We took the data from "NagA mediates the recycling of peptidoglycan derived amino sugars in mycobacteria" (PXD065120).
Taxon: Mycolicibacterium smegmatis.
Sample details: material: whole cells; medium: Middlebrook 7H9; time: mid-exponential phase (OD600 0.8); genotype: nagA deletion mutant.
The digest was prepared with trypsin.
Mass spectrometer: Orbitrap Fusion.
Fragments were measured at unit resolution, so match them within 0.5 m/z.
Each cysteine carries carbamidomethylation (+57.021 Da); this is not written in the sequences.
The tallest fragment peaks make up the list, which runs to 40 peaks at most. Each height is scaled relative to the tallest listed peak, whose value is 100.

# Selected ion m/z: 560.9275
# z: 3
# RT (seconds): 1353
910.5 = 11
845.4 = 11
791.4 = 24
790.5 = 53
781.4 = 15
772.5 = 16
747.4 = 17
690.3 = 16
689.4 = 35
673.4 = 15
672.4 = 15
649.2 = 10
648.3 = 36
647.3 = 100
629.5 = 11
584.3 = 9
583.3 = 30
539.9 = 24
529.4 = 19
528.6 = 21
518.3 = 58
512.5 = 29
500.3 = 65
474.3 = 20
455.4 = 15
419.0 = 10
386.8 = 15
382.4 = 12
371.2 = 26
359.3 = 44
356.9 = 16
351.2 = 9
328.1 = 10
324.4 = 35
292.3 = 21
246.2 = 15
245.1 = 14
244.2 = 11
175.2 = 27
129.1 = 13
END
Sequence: RVDEM(ox)PM(ox)TQSDIAR (high, 99%)
PTMs: oxidation on M5 and oxidation on M7 | Precursor mass error: -0.0 ppm | Species: Mycolicibacterium smegmatis | Observed mass: 1679.761 Da | Residues whose order the peaks leave open: R1-D3, P6-M7, Q9-S10
Peak annotations: 647.3 b5+; 500.3 b4+; 790.5 y7+; 359.3 y3+; 648.3 b5+ 13C; 689.4 y6+; 324.4 b5++; 175.2 y1+; 371.2 b3+; 791.4 y7+ 13C; 474.3 y4+; 772.5 y7-H2O+; 690.3 y6+ 13C; 672.4 y6-NH3+; 246.2 y2+; 386.8 y7-H2O++; 129.1 a1+